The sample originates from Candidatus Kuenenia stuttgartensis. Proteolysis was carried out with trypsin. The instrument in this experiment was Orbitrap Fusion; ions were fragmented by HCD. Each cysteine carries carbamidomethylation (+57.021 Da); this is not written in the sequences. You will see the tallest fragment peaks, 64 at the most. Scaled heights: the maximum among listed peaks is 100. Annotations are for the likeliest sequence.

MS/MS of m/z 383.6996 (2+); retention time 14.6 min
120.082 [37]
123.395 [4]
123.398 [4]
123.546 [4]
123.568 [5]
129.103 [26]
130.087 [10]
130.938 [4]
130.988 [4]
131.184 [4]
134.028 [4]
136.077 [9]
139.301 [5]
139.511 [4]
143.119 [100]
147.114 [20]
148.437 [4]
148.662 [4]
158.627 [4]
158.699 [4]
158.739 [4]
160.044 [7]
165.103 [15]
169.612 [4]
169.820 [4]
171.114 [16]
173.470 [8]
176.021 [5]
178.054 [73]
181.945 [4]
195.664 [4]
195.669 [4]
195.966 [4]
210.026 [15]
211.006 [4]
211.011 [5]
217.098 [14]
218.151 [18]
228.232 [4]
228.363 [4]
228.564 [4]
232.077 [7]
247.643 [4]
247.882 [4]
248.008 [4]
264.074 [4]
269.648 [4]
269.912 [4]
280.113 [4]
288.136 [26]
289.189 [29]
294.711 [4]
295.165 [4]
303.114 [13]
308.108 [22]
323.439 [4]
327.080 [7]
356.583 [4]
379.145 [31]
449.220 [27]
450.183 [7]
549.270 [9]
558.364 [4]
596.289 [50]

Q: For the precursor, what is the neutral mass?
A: By the relation M = (m/z − 1.00728) × 2, M is 765.385 Da.

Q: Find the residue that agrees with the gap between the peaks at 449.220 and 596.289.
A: For a gap of 147.069, the match is phenylalanine (F), with residue mass 147.068.

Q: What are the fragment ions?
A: y1 +K 147.114 | y2 +A 218.151 | y3 +A 289.189 | y4 +C 449.220 | y5 +F 596.289 | b2 +AV 171.114 | y1-H2O 129.103 | y1-NH3 130.087 | a2 143.119 | CA internal 232.077 | FC-CO internal 280.113 | CAA internal 303.114 | FC internal 308.108 | FCA internal 379.145 | FCAA internal 450.183 | Imm-F 120.082

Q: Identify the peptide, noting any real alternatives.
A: AVFCAAK
Certainty: 0.98

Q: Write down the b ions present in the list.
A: b2.

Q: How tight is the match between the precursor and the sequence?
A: Calculated m/z 383.6994 implies an error of +0.4 ppm.

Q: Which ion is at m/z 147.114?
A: What appears at m/z 147.114 is y1, namely the last residue (K), charge 1+.